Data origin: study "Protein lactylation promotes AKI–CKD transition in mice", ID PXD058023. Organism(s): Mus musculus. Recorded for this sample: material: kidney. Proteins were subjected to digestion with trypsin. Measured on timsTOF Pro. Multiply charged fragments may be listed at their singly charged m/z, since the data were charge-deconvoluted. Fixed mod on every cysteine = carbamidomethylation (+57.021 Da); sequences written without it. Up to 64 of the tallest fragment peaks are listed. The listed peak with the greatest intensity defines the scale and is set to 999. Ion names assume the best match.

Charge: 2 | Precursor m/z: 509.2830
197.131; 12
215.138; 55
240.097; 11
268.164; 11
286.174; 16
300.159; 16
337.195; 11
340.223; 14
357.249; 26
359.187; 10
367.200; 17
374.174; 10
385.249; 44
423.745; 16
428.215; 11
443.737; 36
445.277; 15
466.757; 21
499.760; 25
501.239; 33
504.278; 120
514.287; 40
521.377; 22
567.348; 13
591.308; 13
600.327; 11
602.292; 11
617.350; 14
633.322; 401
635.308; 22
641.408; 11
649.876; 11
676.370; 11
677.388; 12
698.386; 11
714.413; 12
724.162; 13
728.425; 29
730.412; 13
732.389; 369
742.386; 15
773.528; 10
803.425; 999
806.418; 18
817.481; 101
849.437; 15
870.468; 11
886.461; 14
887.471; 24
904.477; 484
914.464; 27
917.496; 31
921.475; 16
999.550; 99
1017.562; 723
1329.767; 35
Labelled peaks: 197.131 (b2-18); 215.138 (b2); 268.164 (b3-18); 286.174 (b3); 357.249 (a4); 385.249 (b4); 443.737 (y7-18^2); 504.278 (y3); 514.287 (b5); 633.322 (y4); 728.425 (b6); 732.389 (y5); 803.425 (y6); 886.461 (y7-18); 904.477 (y7); 1017.562 (precursor)
Possible sequences:
* LTAVEK[+86.0368]DR | fairly confident
Modified residues: hydroxyisobutyrylation on K6; Chemical formula: C43H76N12O16; Calculated monoisotopic mass: 1016.5502 Da; Mass error: +1.2 ppm; Matched intensity: 81%; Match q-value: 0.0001; From protein: Liprin-beta-1 (Ppfibp1, Q8C8U0); Order taken from the database: D7-R8